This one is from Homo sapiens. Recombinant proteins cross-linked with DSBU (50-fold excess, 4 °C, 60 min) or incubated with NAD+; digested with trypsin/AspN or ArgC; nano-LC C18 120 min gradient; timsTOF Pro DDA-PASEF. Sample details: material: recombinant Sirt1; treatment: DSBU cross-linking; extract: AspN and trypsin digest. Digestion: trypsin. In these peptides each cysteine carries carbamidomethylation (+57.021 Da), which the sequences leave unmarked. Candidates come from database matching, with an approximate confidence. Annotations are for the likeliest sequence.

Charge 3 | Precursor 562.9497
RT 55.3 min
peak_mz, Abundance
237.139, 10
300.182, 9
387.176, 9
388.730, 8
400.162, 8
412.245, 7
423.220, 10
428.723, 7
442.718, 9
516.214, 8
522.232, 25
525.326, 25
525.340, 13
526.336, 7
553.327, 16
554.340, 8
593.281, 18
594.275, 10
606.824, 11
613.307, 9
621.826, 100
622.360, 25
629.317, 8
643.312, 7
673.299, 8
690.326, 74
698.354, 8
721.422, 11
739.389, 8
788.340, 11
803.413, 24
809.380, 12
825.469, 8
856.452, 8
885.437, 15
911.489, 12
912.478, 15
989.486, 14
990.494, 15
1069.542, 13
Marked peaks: 522.232 [y4], 593.281 [y5], 690.326 [y6], 803.413 [y7], 989.486 [y8], 621.826 [y10++], 698.354 [b6], 442.718 [b7++], 673.299 [y6-NH3], 613.307 [y10-NH3++], 516.214 [int PAMSE], 553.327 [int PRWL], 990.494 [y8 isotope]
Ranked matches:
* LTDDPRWLPAMSER (confidence 90%)
Mods: none
Elemental formula: C73H115N21O23S
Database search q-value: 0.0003
Protein's organism: Escherichia coli
Measured neutral mass: 1685.827 Da
Residues the ladder does not order: L1-D4, P5-R6, M11-R14